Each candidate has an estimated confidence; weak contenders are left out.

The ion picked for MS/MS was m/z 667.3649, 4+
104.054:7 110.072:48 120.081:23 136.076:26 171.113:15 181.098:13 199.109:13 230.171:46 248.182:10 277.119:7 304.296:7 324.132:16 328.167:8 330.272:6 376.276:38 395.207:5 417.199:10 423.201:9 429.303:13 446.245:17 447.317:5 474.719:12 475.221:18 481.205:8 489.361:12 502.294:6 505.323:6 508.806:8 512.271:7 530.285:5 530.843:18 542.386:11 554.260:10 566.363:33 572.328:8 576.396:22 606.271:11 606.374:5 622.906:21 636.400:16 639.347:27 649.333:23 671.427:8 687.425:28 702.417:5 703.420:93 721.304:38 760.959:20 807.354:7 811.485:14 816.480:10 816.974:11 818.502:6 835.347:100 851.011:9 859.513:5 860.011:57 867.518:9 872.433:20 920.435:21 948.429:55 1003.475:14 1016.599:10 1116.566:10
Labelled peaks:
m/z 376.276: y1
m/z 505.323: y2
m/z 606.374: y3
m/z 703.420: y4
m/z 530.843: y5++
m/z 566.363: y6++
m/z 622.906: y7++
m/z 687.425: y8++
m/z 760.959: y9++
m/z 811.485: y10++
m/z 860.011: y11++
m/z 446.245: b2
m/z 606.271: b3
m/z 721.304: b4
m/z 835.347: b5
m/z 948.429: b6
m/z 851.011: y11-H2O++
m/z 807.354: a5
m/z 920.435: a6
m/z 171.113: internal PT-CO
m/z 181.098: internal PT-H2O
m/z 199.109: internal PT
m/z 277.119: internal FE
m/z 429.303: internal AK[+229.1629]
m/z 475.221: internal PTFE
m/z 542.386: internal IAK[+229.1629]
m/z 671.427: internal EIAK[+229.1629]
m/z 120.081: immonium F
m/z 230.171: cleaved tag
Assignment: [+229.1629]-TDC[+57.0215]DNLPTFEIAK[+229.1629]PTEK[+229.1629] [99%]
Modifications: a TMT 6/10/11-plex tag on the N-terminus, carbamidomethylation on C3, a TMT 6/10/11-plex tag on K13 and a TMT 6/10/11-plex tag on K17
Chemical formula: C109[13C]12H195N24[15N]3O37S

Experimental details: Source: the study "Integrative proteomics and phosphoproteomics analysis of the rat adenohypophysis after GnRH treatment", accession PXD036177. Sample species: Rattus norvegicus. The sample: material: adenohypophysis; multiplexed conditions: negative control and GnRH (gonadorelin) treated. The enzyme used for digestion was trypsin. Fragmentation: HCD; instrument: Q Exactive HF.